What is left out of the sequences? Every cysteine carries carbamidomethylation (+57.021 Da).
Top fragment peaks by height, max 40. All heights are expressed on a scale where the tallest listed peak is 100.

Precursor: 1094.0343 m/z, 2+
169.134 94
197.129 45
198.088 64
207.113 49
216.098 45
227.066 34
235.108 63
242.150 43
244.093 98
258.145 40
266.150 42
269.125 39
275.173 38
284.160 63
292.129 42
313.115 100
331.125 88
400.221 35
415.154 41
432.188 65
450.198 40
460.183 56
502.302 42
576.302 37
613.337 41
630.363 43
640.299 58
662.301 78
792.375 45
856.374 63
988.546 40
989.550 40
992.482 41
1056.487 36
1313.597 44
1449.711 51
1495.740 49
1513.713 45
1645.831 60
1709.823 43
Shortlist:
1. QDSFPVSLEQTVTDSAM(+15.99)TSK: 0.90
Formula: C91H147N23O37S; Precursor mass error: +22.5 ppm; Share of listed intensity explained: 48%; Cleavages seen: 8 of 19; From protein: Microtubule-associated protein (MAP2, A0ABI7YUH5); Protein positions: 661-680; Protein's organism: Felis catus; Observed mass: 2186.054 Da
Matched peaks: {"640.299": "y6", "856.374": "y8", "1056.487": "y10", "1313.597": "y12", "1513.713": "y14", "1709.823": "y16", "244.093": "b2", "331.125": "b3", "576.302": "y6-CH4SO", "792.375": "y8-CH4SO", "1449.711": "y14-CH4SO", "1645.831": "y16-CH4SO", "227.066": "b2-NH3", "313.115": "b3-H2O", "460.183": "b4-H2O", "216.098": "a2", "266.150": "internal-PVS-H2O", "284.160": "internal-PVS"}
Likely co-fragmented peptide: YAGSALQYEDVSTAVQNLQK, 2+, precursor 1093.04. Ions: b2 235.108, y2 275.173, b3 292.129, b5 450.198, y4 502.302, y5 630.363, y9 988.546

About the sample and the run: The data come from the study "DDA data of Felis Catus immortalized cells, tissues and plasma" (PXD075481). Material from Felis catus was analysed. Resource study building a PeptideAtlas of the domestic cat proteome from immortalized feline cell lines, several tissues and serum using DDA proteomics. Tissues come from a single healthy cat, acquired as technical replicate runs; the aim is identification coverage, not comparison between groups. Enzymatic digestion was performed using trypsin. Acquisition: HCD on Q Exactive HF.